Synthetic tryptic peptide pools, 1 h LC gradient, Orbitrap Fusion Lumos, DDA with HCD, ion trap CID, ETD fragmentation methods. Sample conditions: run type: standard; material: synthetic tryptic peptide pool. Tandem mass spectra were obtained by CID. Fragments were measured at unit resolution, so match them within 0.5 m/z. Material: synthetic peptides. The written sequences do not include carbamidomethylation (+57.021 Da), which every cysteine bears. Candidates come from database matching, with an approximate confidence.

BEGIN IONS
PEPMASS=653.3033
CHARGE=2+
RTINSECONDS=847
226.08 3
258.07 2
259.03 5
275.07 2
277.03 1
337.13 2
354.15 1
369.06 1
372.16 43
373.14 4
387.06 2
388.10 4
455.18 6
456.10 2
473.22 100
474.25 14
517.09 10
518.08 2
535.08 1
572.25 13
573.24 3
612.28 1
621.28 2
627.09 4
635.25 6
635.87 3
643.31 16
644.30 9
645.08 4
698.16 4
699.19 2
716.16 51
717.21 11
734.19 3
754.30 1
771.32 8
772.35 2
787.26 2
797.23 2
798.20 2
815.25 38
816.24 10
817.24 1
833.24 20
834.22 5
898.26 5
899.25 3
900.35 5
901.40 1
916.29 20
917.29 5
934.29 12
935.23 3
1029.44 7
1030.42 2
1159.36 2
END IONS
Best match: EM(+15.99)EEQAVTPQK (99%)
Calculated mass: 1304.5918 Da | Intensity explained: 82% | Bonds covered: 8 of 10 | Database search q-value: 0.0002 | Measured neutral mass: 1304.592 Da
What each peak is: 275.07 y2+, 372.16 y3+, 473.22 y4+, 572.25 y5+, 643.31 y6+, 771.32 y7+, 900.35 y8+, 1029.44 y9+, 277.03 b2+, 535.08 b4+, 734.19 b6+, 833.24 b7+, 934.29 b8+, 455.18 y4-H2O+, 259.03 b2-H2O+, 388.10 b3-H2O+, 517.09 b4-H2O+, 716.16 b6-H2O+, 815.25 b7-H2O+, 916.29 b8-H2O+, 635.25 a5+, 373.14 y3+ isotope, 474.25 y4+ isotope, 518.08 b4-H2O+ isotope, 573.24 y5+ isotope, 772.35 y7+ isotope, 834.22 b7+ isotope, 901.40 y8+ isotope, 935.23 b8+ isotope, 1030.42 y9+ isotope